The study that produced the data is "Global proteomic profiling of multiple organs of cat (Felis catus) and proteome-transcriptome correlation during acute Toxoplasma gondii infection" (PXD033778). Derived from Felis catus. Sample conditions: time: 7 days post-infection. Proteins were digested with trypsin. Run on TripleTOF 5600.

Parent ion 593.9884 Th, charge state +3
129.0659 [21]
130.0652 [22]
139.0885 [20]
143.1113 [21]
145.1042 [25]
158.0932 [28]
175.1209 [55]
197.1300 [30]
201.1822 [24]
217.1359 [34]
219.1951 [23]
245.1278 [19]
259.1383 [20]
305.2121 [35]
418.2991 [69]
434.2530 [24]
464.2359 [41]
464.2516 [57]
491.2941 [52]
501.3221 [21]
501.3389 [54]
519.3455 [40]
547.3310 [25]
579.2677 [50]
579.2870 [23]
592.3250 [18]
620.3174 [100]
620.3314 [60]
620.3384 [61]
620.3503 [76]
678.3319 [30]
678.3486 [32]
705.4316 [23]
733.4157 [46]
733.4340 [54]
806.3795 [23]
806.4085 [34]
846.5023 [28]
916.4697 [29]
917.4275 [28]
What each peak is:
  158.0932 y_1-NH3
  175.1209 y_1
  259.1383 y_2-NH3
  305.2121 cleaved tag
  464.2516 y_4
  491.2941 b_1
  579.2677 y_5
  620.3314 b_2
  678.3486 y_6
  705.4316 a_3
  733.4157 b_3
  806.4085 y_7
  846.5023 b_4
  917.4275 y_8-NH3
Assignment: (itraq8)-WELLQQVDTSTR
Match confidence: secure
Error: -2.0 ppm
Backbone bonds with an ion: 9 of 11
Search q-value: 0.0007
From protein: Keratin, type II cytoskeletal 1 (KRT1, P04264)
Protein positions: 212-223
Neutral mass: 1778.943 Da
Residues whose order the peaks leave open: T9-T11